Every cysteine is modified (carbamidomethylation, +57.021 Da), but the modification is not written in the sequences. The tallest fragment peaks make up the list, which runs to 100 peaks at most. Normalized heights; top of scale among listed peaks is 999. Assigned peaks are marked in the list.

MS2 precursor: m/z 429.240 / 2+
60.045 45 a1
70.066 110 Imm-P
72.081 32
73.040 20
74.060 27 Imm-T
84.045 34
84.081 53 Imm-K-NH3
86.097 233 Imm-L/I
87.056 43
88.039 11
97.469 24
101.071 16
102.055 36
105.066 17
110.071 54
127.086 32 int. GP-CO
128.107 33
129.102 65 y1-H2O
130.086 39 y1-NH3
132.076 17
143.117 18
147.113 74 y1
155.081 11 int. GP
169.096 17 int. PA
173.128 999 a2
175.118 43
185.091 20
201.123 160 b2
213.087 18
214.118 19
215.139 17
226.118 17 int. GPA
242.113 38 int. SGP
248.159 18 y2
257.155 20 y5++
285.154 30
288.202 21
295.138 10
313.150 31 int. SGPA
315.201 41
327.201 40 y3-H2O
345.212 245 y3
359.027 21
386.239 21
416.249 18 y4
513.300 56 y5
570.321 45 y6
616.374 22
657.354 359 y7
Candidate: SISGPAPTK - 0.99
Chemical formula: C37H64N10O13
Calculated monoisotopic mass: 856.4654 Da
Intensity explained: 81%
Backbone bonds with an ion: 7 of 8
Protein's organism: Mus musculus
Observed mass: 856.465 Da
Termini: one end was not made by the enzyme
Order taken from the database: S1-I2

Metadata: Species: Mus musculus. Sample conditions: genotype: wild type. Enzyme used for proteolysis: trypsin. MS2 spectra: HCD, acquired on Q Exactive Plus.